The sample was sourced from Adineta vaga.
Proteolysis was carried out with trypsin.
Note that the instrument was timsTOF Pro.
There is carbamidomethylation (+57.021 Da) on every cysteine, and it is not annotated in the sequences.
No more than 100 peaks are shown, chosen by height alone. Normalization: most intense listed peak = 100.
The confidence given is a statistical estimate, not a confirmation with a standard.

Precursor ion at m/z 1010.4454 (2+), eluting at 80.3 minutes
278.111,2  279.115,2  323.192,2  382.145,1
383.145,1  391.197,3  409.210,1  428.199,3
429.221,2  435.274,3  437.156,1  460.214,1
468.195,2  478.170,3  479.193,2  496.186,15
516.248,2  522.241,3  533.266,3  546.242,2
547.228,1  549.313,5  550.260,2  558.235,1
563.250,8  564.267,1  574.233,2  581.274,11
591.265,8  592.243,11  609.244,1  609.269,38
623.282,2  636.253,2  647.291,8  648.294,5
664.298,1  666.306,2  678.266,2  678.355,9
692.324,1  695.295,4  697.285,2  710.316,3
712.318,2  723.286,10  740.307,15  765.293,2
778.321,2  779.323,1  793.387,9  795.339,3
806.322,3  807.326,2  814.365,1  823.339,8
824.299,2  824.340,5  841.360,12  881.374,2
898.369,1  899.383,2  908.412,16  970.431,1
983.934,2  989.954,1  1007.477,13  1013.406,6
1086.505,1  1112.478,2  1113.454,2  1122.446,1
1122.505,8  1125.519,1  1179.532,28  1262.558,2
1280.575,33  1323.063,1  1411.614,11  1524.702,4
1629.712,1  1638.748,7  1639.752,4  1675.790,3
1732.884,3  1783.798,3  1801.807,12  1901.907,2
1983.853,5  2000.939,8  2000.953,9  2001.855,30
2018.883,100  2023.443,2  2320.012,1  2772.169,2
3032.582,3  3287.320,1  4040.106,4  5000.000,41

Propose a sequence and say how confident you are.
SMYNLMTGDVDDENLFR (confidence 0.99)

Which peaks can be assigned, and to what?
m/z 609.269: b5
m/z 1280.575: y11
m/z 1179.532: y10
m/z 908.412: y7
m/z 496.186: b4
m/z 740.307: b6
m/z 1007.477: y8
m/z 841.360: b7
m/z 1801.807: y15
m/z 592.243: b5-NH3
m/z 581.274: a5
m/z 1411.614: y12
m/z 723.286: b6-NH3
m/z 793.387: y6
m/z 678.355: y5
m/z 823.339: b7-H2O
m/z 1122.505: y9
m/z 591.265: b5-H2O
m/z 1638.748: y14
m/z 1013.406: b9
m/z 824.340: b7-H2O M+1
m/z 549.313: y4
m/z 1639.752: y14 M+1
m/z 1524.702: y13
m/z 435.274: y3
m/z 478.170: b4-H2O
m/z 391.197: int YNL
m/z 522.241: int MYNL
m/z 1783.798: y15-H2O
m/z 278.111: int YN
m/z 1112.478: b10
m/z 712.318: a6
m/z 1262.558: y11-H2O
m/z 898.369: b8
m/z 382.145: b3

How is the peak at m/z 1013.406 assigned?
The m/z 1013.406 peak is b9, meaning the first 9 residues (SMYNLMTGD), charge 1+.